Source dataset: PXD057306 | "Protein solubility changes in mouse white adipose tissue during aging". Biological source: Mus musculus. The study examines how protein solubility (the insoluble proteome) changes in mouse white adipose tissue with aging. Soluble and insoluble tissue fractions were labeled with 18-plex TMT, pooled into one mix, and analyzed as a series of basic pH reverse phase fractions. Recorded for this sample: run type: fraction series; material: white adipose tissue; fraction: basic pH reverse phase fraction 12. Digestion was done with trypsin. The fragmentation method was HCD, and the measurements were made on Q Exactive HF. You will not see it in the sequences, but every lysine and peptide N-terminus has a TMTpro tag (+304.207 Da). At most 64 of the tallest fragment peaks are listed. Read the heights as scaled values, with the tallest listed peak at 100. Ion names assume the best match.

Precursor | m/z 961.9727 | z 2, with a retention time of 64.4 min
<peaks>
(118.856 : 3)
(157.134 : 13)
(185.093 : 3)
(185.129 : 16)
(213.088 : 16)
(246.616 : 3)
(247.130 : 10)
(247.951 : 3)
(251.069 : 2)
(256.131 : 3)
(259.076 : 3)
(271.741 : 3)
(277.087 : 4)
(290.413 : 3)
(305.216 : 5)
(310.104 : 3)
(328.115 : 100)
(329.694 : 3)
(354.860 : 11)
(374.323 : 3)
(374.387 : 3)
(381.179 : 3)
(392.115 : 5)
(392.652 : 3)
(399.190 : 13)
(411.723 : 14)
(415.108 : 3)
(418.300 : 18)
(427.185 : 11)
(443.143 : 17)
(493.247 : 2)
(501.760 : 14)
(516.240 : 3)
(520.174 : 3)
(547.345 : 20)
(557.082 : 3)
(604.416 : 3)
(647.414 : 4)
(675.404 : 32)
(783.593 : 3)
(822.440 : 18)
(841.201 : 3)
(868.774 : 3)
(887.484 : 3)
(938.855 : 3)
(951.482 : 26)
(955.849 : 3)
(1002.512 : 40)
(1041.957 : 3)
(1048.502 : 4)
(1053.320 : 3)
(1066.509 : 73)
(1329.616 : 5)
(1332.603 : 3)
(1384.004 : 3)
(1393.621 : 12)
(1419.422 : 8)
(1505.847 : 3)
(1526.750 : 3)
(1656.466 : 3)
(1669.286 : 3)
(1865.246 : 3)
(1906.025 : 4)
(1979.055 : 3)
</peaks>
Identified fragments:
| m/z | ion |
|---|---|
| 247.130 | y2 +LD |
| 418.300 | b1 +L |
| 547.345 | b2 +E |
| 675.404 | b3 +Q |
| 822.440 | b4 +M[Oxidation] |
| 951.482 | b5 +E |
| 1066.509 | b6 +D |
| 1393.621 | b9 +PDD |
| 887.484 | b5-CH4SO |
| 1002.512 | b6-CH4SO |
| 1048.502 | b6-H2O |
| 1329.616 | b9-CH4SO |
| 647.414 | a3 |
| 328.115 | int DPD |
| 392.115 | int M[Oxidation]ED |
| 427.185 | int PDDV |
| 443.143 | int DPDD |
| 520.174 | int QM[Oxidation]ED |
| 305.216 | cleaved tag |
Match: LEQM[Oxidation]EDPDDVIALD
Certainty: 99%
Formula: C75[13C]7H132N16[15N]2O32S
Matched intensity: 66%
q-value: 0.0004
From protein: SUMO-activating enzyme subunit 2 (Uba2, Q9Z1F9)
Organism: Mus musculus